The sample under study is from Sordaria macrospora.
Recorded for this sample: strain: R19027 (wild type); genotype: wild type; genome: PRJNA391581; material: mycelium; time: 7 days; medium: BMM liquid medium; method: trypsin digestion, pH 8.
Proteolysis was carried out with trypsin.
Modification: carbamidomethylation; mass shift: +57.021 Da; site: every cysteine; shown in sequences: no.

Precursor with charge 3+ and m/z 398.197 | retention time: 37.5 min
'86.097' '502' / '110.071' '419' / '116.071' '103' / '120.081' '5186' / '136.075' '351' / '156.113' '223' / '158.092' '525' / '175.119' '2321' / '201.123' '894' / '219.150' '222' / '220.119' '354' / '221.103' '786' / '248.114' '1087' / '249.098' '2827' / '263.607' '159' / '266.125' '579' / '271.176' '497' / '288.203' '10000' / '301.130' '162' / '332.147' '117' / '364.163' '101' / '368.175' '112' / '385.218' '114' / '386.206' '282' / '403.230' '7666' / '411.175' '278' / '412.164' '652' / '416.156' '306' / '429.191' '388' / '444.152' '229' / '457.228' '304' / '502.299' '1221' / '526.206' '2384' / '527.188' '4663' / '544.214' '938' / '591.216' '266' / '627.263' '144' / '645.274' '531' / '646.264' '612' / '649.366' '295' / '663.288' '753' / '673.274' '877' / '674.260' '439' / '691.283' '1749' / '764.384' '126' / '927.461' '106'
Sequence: QHYDFVDLR (confidence 99%)
PTMs: none
Calculated mass: 1191.5673 Da
Share of listed intensity explained: 90%
Backbone bonds with an ion: 7 of 8
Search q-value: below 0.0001
Source protein: Sulfate adenylyltransferase (MET3, A0A8S8ZFK8)
Species: Sordaria macrospora
Annotated peaks:
'86.097' '502' immonium L/I / '110.071' '419' immonium H / '116.071' '103' none / '120.081' '5186' immonium F / '136.075' '351' immonium Y / '156.113' '223' none / '158.092' '525' y1-NH3 / '175.119' '2321' y1 / '201.123' '894' none / '219.150' '222' none / '220.119' '354' none / '221.103' '786' none / '248.114' '1087' b2-H2O / '249.098' '2827' b2-NH3 / '263.607' '159' b4-H2O++ / '266.125' '579' b2 / '271.176' '497' y2-NH3 / '288.203' '10000' y2 / '301.130' '162' int(HY) / '332.147' '117' none / '364.163' '101' none / '368.175' '112' none / '385.218' '114' y3-H2O / '386.206' '282' y3-NH3 / '403.230' '7666' y3 / '411.175' '278' b3-H2O / '412.164' '652' b3-NH3 / '416.156' '306' int(HYD) / '429.191' '388' b3 / '444.152' '229' none / '457.228' '304' none / '502.299' '1221' y4 / '526.206' '2384' b4-H2O / '527.188' '4663' b4-NH3 / '544.214' '938' b4 / '591.216' '266' none / '627.263' '144' none / '645.274' '531' none / '646.264' '612' none / '649.366' '295' y5 / '663.288' '753' a5 / '673.274' '877' b5-H2O / '674.260' '439' b5-NH3 / '691.283' '1749' b5 / '764.384' '126' none / '927.461' '106' y7